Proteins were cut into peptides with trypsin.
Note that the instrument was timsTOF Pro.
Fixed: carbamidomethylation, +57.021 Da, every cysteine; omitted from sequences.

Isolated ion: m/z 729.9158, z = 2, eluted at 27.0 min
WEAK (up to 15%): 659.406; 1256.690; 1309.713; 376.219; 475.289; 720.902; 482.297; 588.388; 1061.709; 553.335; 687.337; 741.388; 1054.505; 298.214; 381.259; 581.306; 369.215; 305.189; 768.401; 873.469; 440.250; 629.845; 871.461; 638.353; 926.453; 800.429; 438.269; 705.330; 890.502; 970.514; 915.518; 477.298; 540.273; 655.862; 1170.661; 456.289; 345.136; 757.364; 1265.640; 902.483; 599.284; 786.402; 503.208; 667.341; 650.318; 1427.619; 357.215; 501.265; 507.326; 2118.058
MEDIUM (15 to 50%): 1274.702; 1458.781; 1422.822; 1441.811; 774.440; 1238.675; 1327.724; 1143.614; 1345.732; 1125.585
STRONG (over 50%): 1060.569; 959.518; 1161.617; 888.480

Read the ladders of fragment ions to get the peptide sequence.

Since the precursor at m/z 729.9158 has charge 2+, its neutral mass is 1457.817 Da.

Start at 19.018 (water plus a proton) and follow the y series from the C-terminus:
y(n) 376.219: +357.201 = residues left unassigned
y(n) 475.289: +99.070 = V
y(n) 659.406: +184.117 = a gap consistent with A + L/I
y(n) 774.440: +115.034 = D
y(n) 888.480: +114.040 = N
y(n) 959.518: +71.038 = A
y(n) 1060.569: +101.051 = T
y(n) 1161.617: +101.048 = T
y(n) 1274.702: +113.085 = L/I
y(n) 1345.732: +71.030 = A
Step from the last y ion to MH+: 113.09 = L/I

In the b series, reading runs from the N-terminus and begins at a proton (1.007):
b(n) 298.214: +297.207 = residues left unassigned
b(n) 800.429: +502.215 = residues left unassigned
b(n) 871.461: +71.032 = A

b 871.461 plus y 475.289 differs from the neutral mass plus two protons by 113.08 = L/I

Sequence with mass gaps: LALTTANDALV[357.201]. Leu and Ile weigh the same, so both are written L.

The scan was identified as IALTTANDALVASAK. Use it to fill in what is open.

ASAK accounts for the 357.201 gap (calc. 357.201).
Peptide mass: 1457.809 Da (calculated).

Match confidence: 0.99
Marked peaks: 298.214 b3, 376.219 y4, 475.289 y5, 482.297 b5-18, 553.335 b6-18, 581.306 y12^2, 659.406 y7, 720.902 precursor-18^2, 774.440 y8, 800.429 b8, 871.461 b9, 888.480 y9, 959.518 y10, 1060.569 y11, 1143.614 y12-18, 1161.617 y12, 1256.690 y13-18, 1274.702 y13, 1327.724 y14-18, 1345.732 y14